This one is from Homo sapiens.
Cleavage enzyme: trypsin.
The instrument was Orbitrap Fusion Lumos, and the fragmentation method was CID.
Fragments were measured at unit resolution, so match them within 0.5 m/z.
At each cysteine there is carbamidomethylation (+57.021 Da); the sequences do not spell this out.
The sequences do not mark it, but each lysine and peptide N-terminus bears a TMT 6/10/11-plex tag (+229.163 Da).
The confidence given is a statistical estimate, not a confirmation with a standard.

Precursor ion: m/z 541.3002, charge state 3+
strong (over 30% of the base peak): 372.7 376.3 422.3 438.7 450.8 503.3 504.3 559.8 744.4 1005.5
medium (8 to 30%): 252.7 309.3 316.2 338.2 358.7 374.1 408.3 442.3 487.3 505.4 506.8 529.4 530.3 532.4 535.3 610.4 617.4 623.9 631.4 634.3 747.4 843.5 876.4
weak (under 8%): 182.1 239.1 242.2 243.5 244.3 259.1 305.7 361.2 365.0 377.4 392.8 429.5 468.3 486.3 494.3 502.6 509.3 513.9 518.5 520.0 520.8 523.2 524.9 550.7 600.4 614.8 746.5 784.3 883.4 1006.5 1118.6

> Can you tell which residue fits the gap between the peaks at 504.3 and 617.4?
The separation is 113.1, consistent with leucine or isoleucine (L/I) at residue mass 113.1.

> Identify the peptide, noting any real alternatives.
1) QEM[Oxidation]IEELQK | 99%

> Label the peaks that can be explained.
y2++ (252.7), y3++ (309.3), y4++ or b4++ (374.1), y1 (376.3), y1 M+1 (377.4), b5++ or y5++ (438.7), b2 (487.3), b6++ (503.3), y2 (504.3), y2 M+1 (505.4), p-H2O+++ (535.3), b7++ (559.8), y3-NH3 (600.4), y3 (617.4), b8++ or y8-H2O++ (623.9), b3 (634.3), y4 (746.5), b4 (747.4), b5 (876.4), b6 (1005.5), b6 M+1 (1006.5), b7 (1118.6)

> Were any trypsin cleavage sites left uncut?
None present.

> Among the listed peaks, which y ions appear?
y1, y2, y3 and y4.

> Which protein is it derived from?
General transcription and DNA repair factor IIH helicase/translocase subunit XPB (ERCC3, P19447), residues 274 to 282.

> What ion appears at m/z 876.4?
What appears at m/z 876.4 is b5, namely the first 5 residues (QEMIE), charge 1+.